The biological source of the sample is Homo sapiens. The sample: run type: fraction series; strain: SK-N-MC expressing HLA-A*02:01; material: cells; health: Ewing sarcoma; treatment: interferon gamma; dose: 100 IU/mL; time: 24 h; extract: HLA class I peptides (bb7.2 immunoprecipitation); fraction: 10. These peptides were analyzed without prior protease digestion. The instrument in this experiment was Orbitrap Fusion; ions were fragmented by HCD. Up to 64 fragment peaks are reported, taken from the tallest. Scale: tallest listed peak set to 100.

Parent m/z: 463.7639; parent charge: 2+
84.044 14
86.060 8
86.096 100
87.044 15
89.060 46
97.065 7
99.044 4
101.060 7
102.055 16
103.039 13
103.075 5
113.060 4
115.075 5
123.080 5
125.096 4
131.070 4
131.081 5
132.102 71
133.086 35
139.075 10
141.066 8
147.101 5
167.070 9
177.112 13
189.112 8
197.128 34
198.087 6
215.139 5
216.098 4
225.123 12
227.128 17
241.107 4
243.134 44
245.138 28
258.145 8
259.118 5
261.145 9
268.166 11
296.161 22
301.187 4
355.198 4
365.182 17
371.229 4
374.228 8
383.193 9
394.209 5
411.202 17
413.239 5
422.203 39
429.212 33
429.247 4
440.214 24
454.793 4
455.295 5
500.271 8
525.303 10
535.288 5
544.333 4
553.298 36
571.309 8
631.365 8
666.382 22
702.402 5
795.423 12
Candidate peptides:
  [Gln->pyro-Glu]-QLASGLLEL: 99%
Chemical formula: C42H71N9O14 | Error: +1.3 ppm | Cleavages seen: 7 of 8 | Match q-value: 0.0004 | Protein match: DNA-dependent protein kinase catalytic subunit (PRKDC, P78527) | Position in protein: 1509-1517 | Organism: Homo sapiens | Precursor neutral mass: 925.513 Da
Fragment matches: [(84.04, "a1"), (86.10, "L/I immonium"), (102.06, "E immonium"), (132.10, "y1"), (197.13, "a2"), (198.09, "ASG-H2O internal"), (216.10, "ASG internal"), (225.12, "b2"), (243.13, "y2-H2O"), (258.15, "SGL internal"), (261.15, "y2"), (268.17, "a3"), (296.16, "b3"), (355.20, "a4"), (365.18, "b4-H2O"), (371.23, "SGLL internal"), (374.23, "y3"), (383.19, "b4"), (413.24, "GLLE internal"), (422.20, "b5-H2O"), (440.21, "b5"), (525.30, "a6"), (535.29, "b6-H2O"), (544.33, "y5"), (553.30, "b6"), (631.37, "y6"), (666.38, "b7"), (702.40, "y7"), (795.42, "b8")]